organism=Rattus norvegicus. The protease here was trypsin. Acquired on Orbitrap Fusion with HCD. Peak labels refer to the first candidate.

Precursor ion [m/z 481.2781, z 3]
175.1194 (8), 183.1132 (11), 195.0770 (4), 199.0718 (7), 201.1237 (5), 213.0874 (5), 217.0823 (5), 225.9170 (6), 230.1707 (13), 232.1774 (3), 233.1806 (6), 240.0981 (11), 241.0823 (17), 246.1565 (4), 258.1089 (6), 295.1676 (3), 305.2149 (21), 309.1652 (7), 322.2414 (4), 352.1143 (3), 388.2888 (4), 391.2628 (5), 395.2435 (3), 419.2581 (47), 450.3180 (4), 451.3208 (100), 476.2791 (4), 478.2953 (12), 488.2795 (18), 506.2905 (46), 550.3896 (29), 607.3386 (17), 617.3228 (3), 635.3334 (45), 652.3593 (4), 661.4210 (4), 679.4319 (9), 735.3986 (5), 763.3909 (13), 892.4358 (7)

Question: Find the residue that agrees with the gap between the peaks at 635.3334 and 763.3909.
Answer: Observed 128.0575, residue mass 128.0586, matched to glutamine (Q).

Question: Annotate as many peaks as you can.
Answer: 451.32 [y1], 550.39 [y2], 679.43 [y3], 419.26 [b1], 506.29 [b2], 635.33 [b3], 763.39 [b4], 892.44 [b5], 661.42 [y3-18], 395.24 [y4-18(2+)], 488.28 [b2-18], 617.32 [b3-18], 391.26 [a1], 478.30 [a2], 607.34 [a3], 735.40 [a4], 199.07 [internal SE-18], 217.08 [internal SE], 240.10 [internal EQ-18], 258.11 [internal EQ], 305.21 [tag ion]

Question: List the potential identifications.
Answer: [TMTpro]-NSEQEVK[TMTpro] - very strong, 99%